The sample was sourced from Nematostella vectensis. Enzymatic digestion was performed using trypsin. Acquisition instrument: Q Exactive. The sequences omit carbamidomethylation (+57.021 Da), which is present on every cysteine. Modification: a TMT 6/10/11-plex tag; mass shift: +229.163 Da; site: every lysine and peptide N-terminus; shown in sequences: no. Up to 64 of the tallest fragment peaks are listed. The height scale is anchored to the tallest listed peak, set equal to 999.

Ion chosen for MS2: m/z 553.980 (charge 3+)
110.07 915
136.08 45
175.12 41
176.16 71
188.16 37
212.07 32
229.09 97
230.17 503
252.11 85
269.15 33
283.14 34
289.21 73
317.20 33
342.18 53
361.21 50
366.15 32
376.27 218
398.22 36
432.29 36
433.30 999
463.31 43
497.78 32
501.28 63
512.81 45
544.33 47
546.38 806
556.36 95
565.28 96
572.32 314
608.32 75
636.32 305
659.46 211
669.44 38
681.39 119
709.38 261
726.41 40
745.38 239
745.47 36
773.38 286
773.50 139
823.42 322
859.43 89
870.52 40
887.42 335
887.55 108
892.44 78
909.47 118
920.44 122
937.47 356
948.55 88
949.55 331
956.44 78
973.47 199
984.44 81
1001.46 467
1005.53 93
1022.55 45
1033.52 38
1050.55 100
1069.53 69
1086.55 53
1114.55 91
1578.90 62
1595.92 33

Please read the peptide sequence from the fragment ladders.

Precursor record: m/z 553.980 | charge 3+ | neutral mass 1658.918 Da.

Series: y; read from: C-terminus; start: water plus a proton (19.018):
y1 376.27: +357.25 = K(+229.16)
y2 433.30: +57.03 = G
y3 546.38: +113.08 = L/I
y4 659.46: +113.08 = L/I
y5 773.50: +114.04 = N
y6 887.55: +114.05 = N
From the end of the y ladder to the whole peptide (MH+): 772.38 = an open gap

The b series is read from the N-terminus and starts from a proton (1.007):
b1 317.20: +316.19 = S with the terminal +229.16
b3 565.28: +248.08 = a mass that would fit M(+15.99) + T
b4 636.32: +71.04 = A
b5 773.38: +137.06 = H
b6 887.42: +114.04 = N
b7 1001.46: +114.04 = N
b8 1114.55: +113.09 = L/I
MH+ minus water minus the last b ion: 527.36 = an open gap

Combined: S(248.08 Da)AHNNLLGK. These steps give only the mass of each gap. Any L could be I.

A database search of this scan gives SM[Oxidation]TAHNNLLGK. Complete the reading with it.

- M[Oxidation]T: calculated 248.083, observed 248.08
The peptide's calculated mass is 1658.918 Da.

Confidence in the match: 0.99
What each peak is:
ion	m/z
Imm-H	110.07
int NN	229.09
whole tag	230.17
int HN	252.11
a1	289.21
b1	317.20
int NNL	342.18
int HNN	366.15
y1	376.27
y2	433.30
b3-CH4SO	501.28
y7++	512.81
y3	546.38
b3	565.28
b4-CH4SO	572.32
a4	608.32
b4	636.32
y4	659.46
b5-CH4SO	709.38
a5	745.38
b5	773.38
y5	773.50
b6-CH4SO	823.42
a6	859.43
y6-NH3	870.52
b6	887.42
y6	887.55
b7-CH4SO	937.47
a7	973.47
b7-NH3	984.44
b7	1001.46
b8-CH4SO	1050.55
a8	1086.55
b8	1114.55